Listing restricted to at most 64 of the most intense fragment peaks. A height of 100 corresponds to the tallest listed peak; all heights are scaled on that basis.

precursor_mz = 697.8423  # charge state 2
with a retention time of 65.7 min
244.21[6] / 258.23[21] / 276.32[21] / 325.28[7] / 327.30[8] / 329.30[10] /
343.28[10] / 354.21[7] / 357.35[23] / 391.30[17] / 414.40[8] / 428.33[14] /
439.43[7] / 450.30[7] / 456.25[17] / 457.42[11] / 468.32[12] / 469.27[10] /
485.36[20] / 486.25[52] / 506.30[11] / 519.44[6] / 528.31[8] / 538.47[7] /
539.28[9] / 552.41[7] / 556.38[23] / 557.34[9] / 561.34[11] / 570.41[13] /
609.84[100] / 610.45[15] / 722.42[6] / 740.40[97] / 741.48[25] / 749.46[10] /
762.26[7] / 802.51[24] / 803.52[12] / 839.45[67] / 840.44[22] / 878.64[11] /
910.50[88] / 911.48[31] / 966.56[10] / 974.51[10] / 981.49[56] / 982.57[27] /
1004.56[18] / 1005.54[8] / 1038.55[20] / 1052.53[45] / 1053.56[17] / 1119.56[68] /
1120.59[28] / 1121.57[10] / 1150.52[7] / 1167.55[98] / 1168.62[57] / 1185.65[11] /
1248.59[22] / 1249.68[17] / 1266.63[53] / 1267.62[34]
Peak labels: 276.32 [y2] | 391.30 [y3] | 506.30 [y4] | 740.40 [y6] | 839.45 [y7] | 910.50 [y8] | 981.49 [y9] | 1052.53 [y10] | 1167.55 [y11] | 1266.63 [y12] | 343.28 [b3] | 414.40 [b4] | 485.36 [b5] | 556.38 [b6] | 802.51 [b8] | 1004.56 [b10] | 1119.56 [b11] | 1248.59 [b12] | 258.23 [y2-H2O] | 722.42 [y6-H2O] | 1150.52 [y11-NH3] | 325.28 [b3-H2O] | 468.32 [b5-NH3] | 538.47 [b6-H2O] | 539.28 [b6-NH3] | 528.31 [a6] | 557.34 [b6 iso1] | 741.48 [y6 iso1] | 803.52 [b8 iso1] | 840.44 [y7 iso1] | 911.48 [y8 iso1] | 982.57 [y9 iso1] | 1005.54 [b10 iso1] | 1053.56 [y10 iso1] | 1120.59 [b11 iso1] | 1168.62 [y11 iso1] | 1249.68 [b12 iso1] | 1267.62 [y12 iso1]
Likeliest peptide: KVDAAAVFSDDEK
Estimated probability: 99%
Precursor mass error: -1.8 ppm; Bonds covered: 12 of 12; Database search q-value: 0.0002; Protein match: Alkylphosphonate ABC transporter (B9G79_14220, A0A1Z3NAY7); Taxon: Bdellovibrio bacteriovorus; Order not shown by the fragments: none

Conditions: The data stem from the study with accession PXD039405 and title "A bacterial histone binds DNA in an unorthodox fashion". Sample conditions: organism: Bdellovibrio bacteriovorus; material: cells; extract: sucrose gradient top fraction (soluble cytosolic proteins); method: LTQ Orbitrap Velos, CID, 120 min stepped gradient. Digestion of the proteins employed trypsin. Precursor fragmentation: CID. Fragment tolerance: 0.5 m/z.